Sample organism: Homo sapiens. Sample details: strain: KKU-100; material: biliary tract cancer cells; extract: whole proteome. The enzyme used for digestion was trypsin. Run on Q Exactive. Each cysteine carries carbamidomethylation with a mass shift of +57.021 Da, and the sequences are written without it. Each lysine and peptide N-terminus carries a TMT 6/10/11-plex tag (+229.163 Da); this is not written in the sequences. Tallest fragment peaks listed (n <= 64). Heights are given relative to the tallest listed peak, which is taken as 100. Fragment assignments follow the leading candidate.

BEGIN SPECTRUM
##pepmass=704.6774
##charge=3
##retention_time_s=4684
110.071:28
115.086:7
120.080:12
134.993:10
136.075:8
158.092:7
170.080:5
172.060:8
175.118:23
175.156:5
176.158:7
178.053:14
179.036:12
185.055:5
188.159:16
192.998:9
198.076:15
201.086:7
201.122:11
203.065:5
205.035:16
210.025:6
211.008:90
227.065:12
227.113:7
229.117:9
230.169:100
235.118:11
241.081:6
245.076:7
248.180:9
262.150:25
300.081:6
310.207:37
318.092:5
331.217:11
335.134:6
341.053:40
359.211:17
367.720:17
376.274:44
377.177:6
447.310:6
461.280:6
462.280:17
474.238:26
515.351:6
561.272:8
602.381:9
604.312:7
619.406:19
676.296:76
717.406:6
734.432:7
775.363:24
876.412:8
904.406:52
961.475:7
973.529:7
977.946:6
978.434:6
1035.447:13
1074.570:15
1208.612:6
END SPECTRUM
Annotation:
cleaved tag	230.169
internal-DSD-H2O	300.081
y3(2+)	310.207
internal-DSD	318.092
a1	331.217
b1	359.211
y4(2+)	367.720
y1	376.274
b2	474.238
y2-NH3	515.351
b3	561.272
y3-NH3	602.381
y3	619.406
b4	676.296
y4-NH3	717.406
y4	734.432
b5	775.363
a6	876.412
b6	904.406
y6-NH3	961.475
b7	1035.447
y8	1208.612
Best match: EDSDVEMVEDDSRK 99%
Elemental formula: C80[13C]8H144N20[15N]2O35S | Explained intensity: 48% | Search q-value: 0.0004 | Taxon: Homo sapiens | Observed mass: 2111.010 Da